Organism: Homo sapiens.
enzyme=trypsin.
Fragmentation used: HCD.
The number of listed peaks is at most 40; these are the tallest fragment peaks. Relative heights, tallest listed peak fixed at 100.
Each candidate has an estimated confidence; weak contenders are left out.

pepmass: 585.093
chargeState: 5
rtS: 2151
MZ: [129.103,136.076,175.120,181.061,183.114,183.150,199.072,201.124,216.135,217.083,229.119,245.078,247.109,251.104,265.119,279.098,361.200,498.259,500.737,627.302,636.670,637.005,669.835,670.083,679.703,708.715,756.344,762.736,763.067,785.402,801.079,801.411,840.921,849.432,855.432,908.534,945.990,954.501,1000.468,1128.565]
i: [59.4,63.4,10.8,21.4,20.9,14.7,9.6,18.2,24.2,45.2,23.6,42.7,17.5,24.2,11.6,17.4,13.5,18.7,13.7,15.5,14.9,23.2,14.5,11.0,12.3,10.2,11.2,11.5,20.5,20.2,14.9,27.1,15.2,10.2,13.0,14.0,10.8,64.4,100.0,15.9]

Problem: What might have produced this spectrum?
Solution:
#1 IDEYDYSKPIQGQQKKPFEEHWR (confidence 99%)

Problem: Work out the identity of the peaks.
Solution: imm Y (136.076); y1 (175.120); a2 (201.124); internal-SK (216.135); internal-DE-CO (217.083); b2 (229.119); internal-DE (245.078); internal-YS (251.104); internal-YD (279.098); y2 (361.200); y3 (498.259); y7++ (500.737); y4 (627.302); y15+++ (636.670); y15+++ 13C (637.005); y5 (756.344); y18+++ (762.736); y18+++ 13C (763.067); y12++ (785.402); y19+++ (801.079); y19+++ 13C (801.411); y13-NH3++ (840.921); y13++ (849.432); y20+++ (855.432); y15-NH3++ (945.990); y15++ (954.501); y7 (1000.468); y8 (1128.565)